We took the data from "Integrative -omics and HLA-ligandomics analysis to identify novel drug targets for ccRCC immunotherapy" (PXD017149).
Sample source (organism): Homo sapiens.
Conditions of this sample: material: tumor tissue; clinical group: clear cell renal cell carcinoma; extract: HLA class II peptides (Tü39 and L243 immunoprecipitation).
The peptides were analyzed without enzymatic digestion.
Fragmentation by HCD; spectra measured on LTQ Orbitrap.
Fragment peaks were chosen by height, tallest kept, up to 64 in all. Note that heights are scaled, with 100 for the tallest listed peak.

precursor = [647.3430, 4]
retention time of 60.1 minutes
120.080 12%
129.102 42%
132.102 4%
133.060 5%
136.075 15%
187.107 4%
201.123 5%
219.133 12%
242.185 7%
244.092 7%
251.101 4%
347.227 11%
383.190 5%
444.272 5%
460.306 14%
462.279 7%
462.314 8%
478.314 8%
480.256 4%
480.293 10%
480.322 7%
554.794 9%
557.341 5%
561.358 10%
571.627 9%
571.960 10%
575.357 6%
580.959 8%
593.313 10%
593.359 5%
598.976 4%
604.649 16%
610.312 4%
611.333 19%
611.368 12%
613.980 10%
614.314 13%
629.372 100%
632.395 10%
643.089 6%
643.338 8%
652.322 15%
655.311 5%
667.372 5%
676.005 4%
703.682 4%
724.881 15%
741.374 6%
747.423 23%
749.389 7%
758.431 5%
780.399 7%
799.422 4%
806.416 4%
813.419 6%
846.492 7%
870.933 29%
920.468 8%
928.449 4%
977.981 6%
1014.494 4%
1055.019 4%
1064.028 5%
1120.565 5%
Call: DQPRSAPSLRPKDYEVDATLKSL 99%
Mods: none
Molecular formula: C112H184N32O38
Calculated mass: 2585.3449 Da
Error: -0.8 ppm
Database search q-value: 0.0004
Protein's organism: Homo sapiens
Measured neutral mass: 2585.343 Da
Order not shown by the fragments: D1-Q2, P3-A6, P7-R10, P11-K12
Fragment matches: [(132.102, "y1"), (136.075, "immonium Y"), (201.123, "y2-H2O"), (219.133, "y2"), (244.092, "b2"), (347.227, "y3"), (460.306, "y4"), (554.794, "b10 2+"), (561.358, "y5"), (580.959, "b15 3+"), (613.980, "b16 3+"), (614.314, "b16 3+ isotope"), (632.395, "y6"), (643.089, "prec-NH3 4+"), (643.338, "prec-NH3 4+ isotope"), (652.322, "b17 3+"), (655.311, "b6"), (667.372, "b12 2+"), (676.005, "b18 3+"), (724.881, "b13 2+"), (747.423, "y7"), (806.416, "b14 2+"), (846.492, "y8"), (870.933, "b15 2+"), (920.468, "b16 2+"), (977.981, "b17 2+"), (1055.019, "b19-H2O 2+"), (1064.028, "b19 2+"), (1120.565, "b20 2+")]